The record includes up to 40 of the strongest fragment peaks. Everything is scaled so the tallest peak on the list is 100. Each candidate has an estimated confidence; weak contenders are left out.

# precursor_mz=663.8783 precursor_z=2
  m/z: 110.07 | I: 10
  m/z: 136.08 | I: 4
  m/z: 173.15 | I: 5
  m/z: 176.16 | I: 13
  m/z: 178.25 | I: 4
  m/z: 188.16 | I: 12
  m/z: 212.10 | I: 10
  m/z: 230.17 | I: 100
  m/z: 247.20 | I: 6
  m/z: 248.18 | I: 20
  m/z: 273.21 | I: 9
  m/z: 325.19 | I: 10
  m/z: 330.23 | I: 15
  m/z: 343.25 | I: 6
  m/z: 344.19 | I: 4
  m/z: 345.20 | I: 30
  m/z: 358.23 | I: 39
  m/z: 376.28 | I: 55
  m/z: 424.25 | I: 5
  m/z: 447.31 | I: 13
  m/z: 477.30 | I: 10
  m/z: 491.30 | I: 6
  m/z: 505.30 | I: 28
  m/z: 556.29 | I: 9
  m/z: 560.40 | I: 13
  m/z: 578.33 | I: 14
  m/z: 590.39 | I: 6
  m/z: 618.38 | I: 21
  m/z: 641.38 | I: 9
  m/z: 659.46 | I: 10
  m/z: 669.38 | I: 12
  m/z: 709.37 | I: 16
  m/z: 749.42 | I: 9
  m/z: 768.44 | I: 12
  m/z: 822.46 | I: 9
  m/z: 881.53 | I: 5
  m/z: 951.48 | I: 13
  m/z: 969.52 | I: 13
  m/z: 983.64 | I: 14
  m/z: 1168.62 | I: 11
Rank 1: [+229.1629]-QFLMSDK[+229.1629]
Match confidence: 99%
Modifications: a TMT 6/10/11-plex tag on the N-terminus and a TMT 6/10/11-plex tag on K7; Formula: C54[13C]8H101N11[15N]2O16S; Mass error: +0.1 ppm; Backbone bonds with an ion: 6 of 6; Protein's organism: Homo sapiens; Measured neutral mass: 1325.742 Da
Peaks accounted for: 230.17 tag ion; 376.28 y1; 358.23 b1; 505.30 b2; 618.38 b3; 709.37 y4; 330.23 a1; 578.33 y3; 969.52 y6; 951.48 b6; 477.30 a2; 822.46 y5; 749.42 b4; 590.39 a3; 491.30 y2

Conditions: Derived from Homo sapiens. Conditions of this sample: material: secretome (cell culture supernatant). Proteolysis: trypsin. MS used: Q Exactive.